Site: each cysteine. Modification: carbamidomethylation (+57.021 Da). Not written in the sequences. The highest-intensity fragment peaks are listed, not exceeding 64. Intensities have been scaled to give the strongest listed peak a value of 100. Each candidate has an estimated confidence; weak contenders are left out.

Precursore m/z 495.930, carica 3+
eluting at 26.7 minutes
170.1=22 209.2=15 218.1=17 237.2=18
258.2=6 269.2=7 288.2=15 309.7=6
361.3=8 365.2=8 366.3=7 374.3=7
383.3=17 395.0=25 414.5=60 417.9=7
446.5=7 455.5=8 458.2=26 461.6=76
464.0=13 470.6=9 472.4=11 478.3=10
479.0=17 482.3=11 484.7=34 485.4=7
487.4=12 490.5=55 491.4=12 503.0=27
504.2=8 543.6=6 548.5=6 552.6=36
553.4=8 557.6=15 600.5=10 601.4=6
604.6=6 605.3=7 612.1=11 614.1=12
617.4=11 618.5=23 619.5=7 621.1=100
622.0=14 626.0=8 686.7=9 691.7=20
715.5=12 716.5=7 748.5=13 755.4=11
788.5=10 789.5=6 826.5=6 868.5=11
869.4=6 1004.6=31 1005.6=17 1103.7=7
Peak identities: 361.3 y3; 490.5 y4; 618.5 y5; 309.7 y5++; 788.5 y7; 395.0 y7++; 1004.6 y9; 503.0 y9++; 1103.7 y10; 552.6 y10++; 621.1 y11++; 414.5 y11+++; 686.7 y12++; 458.2 y12+++; 383.3 b3; 482.3 b4; 755.4 b7; 868.5 b8; 614.1 b11++; 472.4 y4-H2O; 600.5 y5-H2O; 612.1 y11-H2O++; 365.2 b3-H2O; 218.1 a2; 491.4 y4 isotope; 619.5 y5 isotope; 789.5 y7 isotope; 869.4 b8 isotope; 1005.6 y9 isotope
Possible identities:
1) NMHVSEGLKETLK 0.99
Formula: C63H108N18O21S
Intensity explained: 57%
Cleavages seen: 10 of 12
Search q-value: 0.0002
Precursor neutral mass: 1484.768 Da

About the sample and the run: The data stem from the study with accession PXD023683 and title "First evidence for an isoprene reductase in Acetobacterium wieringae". Conditions of this sample: organism: enrichment culture (Acetobacterium wieringae and Comamonas sp.); material: cells; medium: H2/bicarbonate minimal medium; treatment: isoprene; time: 10 days. The peptides result from digestion with trypsin. Fragmentation by HCD; spectra measured on Orbitrap Fusion Lumos. MS2 resolution: low (0.5 m/z tolerance).